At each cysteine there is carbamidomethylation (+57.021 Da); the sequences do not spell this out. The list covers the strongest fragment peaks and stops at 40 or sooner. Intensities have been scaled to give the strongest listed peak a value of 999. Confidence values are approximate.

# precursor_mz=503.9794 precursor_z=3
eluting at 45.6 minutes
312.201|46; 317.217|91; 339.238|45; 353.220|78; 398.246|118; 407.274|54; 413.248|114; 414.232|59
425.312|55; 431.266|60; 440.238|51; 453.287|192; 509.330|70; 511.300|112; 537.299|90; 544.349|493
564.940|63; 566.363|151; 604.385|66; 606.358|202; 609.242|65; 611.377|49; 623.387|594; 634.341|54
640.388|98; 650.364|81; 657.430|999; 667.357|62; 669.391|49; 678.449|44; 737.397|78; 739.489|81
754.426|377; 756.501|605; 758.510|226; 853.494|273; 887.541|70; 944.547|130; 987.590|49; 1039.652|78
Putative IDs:
  NKPILGMVIINGLK: 99%
Mods: none
Chemical formula: C69H124N18O17S
Monoisotopic mass: 1508.9113 Da
Intensity explained: 73%
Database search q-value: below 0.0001
Residues whose order the peaks leave open: N1-I4, G12-K14
Fragment assignments: 312.201 (b6^2); 317.217 (y3); 339.238 (internal KPI); 413.248 (y4-H2O); 414.232 (y4-NH3); 431.266 (y4); 453.287 (b4); 544.349 (y5); 566.363 (b5); 606.358 (b6-NH3); 623.387 (b6); 657.430 (y6); 737.397 (b7-NH3); 754.426 (b7); 756.501 (y7); 853.494 (b8); 887.541 (y8); 944.547 (y9)

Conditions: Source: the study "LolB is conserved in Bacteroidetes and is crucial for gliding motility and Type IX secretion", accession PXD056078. The specimen is from Flavobacterium johnsoniae. The sample was digested using trypsin. Recorded on timsTOF Pro.